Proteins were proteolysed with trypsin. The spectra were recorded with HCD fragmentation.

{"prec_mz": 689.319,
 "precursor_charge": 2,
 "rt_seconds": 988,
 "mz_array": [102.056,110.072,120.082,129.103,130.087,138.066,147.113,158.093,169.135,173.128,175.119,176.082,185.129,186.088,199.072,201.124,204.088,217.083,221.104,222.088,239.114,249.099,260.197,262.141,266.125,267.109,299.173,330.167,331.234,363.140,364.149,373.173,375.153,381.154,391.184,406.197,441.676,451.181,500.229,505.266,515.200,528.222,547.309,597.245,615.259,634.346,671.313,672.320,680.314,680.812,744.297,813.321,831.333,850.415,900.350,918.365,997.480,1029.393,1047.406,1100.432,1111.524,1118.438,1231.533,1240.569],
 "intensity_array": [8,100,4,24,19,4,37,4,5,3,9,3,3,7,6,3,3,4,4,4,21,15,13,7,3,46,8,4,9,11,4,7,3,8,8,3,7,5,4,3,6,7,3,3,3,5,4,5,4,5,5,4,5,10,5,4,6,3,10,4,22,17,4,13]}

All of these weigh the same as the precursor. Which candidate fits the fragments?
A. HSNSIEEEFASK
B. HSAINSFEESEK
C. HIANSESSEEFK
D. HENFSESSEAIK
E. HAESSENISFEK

D, i.e. HENFSESSEAIK.

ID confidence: near certain
Peaks accounted for:
147.113 y1
260.197 y2
331.234 y3
547.309 y5
634.346 y6
850.415 y8
997.480 y9
1111.524 y10
1240.569 y11
267.109 b2
381.154 b3
528.222 b4
615.259 b5
744.297 b6
831.333 b7
918.365 b8
1047.406 b9
1118.438 b10
1231.533 b11
129.103 y1-H2O
130.087 y1-NH3
249.099 b2-H2O
363.140 b3-H2O
597.245 b5-H2O
813.321 b7-H2O
900.350 b8-H2O
1029.393 b9-H2O
515.200 b9-H2O 2+
1100.432 b10-H2O
239.114 a2
500.229 a4
680.314 prec-H2O 2+
680.812 prec-NH3 2+
185.129 internal AI
199.072 internal SE-H2O
217.083 internal SE
364.149 internal FSE
375.153 internal SSEA
451.181 internal FSES
102.056 immonium E
110.072 immonium H
120.082 immonium F